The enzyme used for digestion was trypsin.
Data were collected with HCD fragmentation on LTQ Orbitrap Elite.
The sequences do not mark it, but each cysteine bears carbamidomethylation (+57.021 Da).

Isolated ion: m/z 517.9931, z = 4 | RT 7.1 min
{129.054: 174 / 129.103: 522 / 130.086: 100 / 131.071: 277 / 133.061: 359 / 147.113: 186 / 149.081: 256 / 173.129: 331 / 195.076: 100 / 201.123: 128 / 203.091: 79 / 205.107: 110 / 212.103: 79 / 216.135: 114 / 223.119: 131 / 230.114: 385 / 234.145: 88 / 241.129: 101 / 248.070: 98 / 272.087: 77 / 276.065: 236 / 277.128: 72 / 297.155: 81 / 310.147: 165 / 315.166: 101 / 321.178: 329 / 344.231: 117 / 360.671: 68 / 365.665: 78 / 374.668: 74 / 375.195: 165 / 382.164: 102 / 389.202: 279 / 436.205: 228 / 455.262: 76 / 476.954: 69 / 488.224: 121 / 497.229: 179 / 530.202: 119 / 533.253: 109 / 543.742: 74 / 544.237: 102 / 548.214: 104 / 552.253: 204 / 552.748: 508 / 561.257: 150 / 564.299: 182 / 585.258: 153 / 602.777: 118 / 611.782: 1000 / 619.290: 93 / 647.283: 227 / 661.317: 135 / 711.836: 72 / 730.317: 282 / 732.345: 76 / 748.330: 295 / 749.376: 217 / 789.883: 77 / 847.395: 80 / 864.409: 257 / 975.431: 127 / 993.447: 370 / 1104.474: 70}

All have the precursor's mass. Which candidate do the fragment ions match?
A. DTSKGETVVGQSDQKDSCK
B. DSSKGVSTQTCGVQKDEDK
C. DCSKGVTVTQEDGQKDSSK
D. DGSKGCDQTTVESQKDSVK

DCSKGVTVTQEDGQKDSSK (C).

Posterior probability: 99%
Peaks accounted for: y1 147.113, y2 234.145, y3 321.178, y4 436.205, y5 564.299, y7 749.376, y7++ 375.195, y8 864.409, y9 993.447, y9++ 497.229, y10++ 561.257, y11++ 611.782, y12++ 661.317, y13++ 711.836, y15++ 789.883, b2 276.065, b5 548.214, b6 647.283, b7 748.330, b7++ 374.668, b8 847.395, y1-H2O 129.103, y1-NH3 130.086, y2-H2O 216.135, y7-NH3 732.345, y9-H2O 975.431, y9-H2O++ 488.224, y10-NH3 1104.474, y10-H2O++ 552.253, y10-NH3++ 552.748, y11-H2O++ 602.777, b5-H2O 530.202, b7-H2O 730.317, b7-H2O++ 365.665, a2 248.070, a6 619.290, VT-CO internal 173.129, VT internal 201.123, TQ-H2O internal 212.103, TQ internal 230.114